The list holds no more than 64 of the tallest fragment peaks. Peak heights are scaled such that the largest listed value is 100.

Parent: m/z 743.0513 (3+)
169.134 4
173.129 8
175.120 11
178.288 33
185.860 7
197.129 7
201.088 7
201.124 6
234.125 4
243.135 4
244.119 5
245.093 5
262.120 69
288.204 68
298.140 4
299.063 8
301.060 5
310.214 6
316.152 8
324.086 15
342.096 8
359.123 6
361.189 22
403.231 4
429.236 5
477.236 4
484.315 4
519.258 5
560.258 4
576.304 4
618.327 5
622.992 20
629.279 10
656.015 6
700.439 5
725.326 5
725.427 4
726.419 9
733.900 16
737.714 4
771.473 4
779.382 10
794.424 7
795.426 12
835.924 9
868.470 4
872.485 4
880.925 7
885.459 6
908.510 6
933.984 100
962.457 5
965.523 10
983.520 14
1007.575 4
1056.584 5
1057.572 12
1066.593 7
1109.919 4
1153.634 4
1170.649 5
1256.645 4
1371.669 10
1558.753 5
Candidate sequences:
1. FNVPVLWDQYPHIVGWEK - 99%
Modified residues: none
Error: +2.6 ppm
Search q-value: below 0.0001
Protein match: Esterase YbfF (ybfF, P75736)
Observed mass: 2226.132 Da
Order not shown by the fragments: F1-N2, Q9-Y10, H12-I13, G15-K18
Peak labels: 169.134 -> int VP-CO | 197.129 -> int VP | 234.125 -> a2 | 245.093 -> b2-NH3 | 262.120 -> b2 | 310.214 -> int PVL | 361.189 -> b3 | 519.258 -> y4 | 618.327 -> y5 | 622.992 -> y15+++ | 656.015 -> y16+++ | 779.382 -> y12++ | 835.924 -> y13++ | 868.470 -> y7 | 885.459 -> y14++ | 933.984 -> y15++ | 965.523 -> y8 | 983.520 -> y16++ | 1256.645 -> y10 | 1371.669 -> y11

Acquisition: Species: Escherichia coli. Sample details: fraction: peptide SEC fraction 10. Digestion: trypsin. Spectra from Orbitrap Fusion Lumos, fragmentation method HCD.